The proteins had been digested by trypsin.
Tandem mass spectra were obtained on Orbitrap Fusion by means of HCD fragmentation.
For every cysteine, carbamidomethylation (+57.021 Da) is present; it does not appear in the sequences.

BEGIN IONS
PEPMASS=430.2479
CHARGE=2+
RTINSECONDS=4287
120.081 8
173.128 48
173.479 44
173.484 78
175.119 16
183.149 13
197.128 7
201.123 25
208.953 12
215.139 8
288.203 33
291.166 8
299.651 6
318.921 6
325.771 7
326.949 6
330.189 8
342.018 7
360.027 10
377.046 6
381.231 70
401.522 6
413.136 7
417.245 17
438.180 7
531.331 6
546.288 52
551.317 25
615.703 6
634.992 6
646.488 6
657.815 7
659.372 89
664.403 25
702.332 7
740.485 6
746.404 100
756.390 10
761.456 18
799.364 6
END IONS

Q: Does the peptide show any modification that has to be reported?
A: None.

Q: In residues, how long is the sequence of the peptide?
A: A total of 7 residues.

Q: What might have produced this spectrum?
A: LSLEELR
Confidence in the match: 0.99
Other contenders: none found

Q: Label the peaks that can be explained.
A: a2 at 173.128, y1 at 175.119, b2 at 201.123, y2 at 288.203, y5++ at 330.189, y3 at 417.245, y4 at 546.288, y5 at 659.372, y6 at 746.404
Likely interfering peptide: VPLFIGSK (2+), giving b2 at 197.128, y3 at 291.166, y5 at 551.317, y6 at 664.403, y7 at 761.456